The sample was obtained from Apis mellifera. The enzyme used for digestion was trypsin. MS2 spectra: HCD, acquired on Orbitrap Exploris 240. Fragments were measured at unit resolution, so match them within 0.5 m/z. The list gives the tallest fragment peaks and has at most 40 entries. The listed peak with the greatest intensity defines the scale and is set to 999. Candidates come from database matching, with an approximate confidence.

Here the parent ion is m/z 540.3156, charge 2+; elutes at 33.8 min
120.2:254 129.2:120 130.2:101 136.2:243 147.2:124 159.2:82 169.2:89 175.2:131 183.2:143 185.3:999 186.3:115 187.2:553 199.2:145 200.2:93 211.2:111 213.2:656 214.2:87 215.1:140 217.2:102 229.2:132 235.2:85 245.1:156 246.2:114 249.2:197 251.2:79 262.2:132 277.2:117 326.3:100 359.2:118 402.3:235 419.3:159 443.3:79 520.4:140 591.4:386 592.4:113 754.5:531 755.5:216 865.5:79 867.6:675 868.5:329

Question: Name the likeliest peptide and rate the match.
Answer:
1. VILYATPFR (99%)

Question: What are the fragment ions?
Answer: 185.3 a2; 867.6 y7; 213.2 b2; 754.5 y6; 591.4 y5; 868.5 y7 iso1; 120.2 imm. F; 136.2 imm. Y; 402.3 y3-NH3; 755.5 y6 iso1; 419.3 y3; 520.4 y4; 175.2 y1; 592.4 y5 iso1; 326.3 b3

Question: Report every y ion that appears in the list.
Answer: y1, y3, y4, y5, y6 and y7.

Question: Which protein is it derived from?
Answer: Glucosidase II subunit alpha (551205, A0A7M7IXJ7), residues 145 to 153.

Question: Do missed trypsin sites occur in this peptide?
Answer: Zero.

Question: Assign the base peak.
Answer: Peak at m/z 185.3, assigned a2: the first 2 residues (VI), charge 1+, minus CO.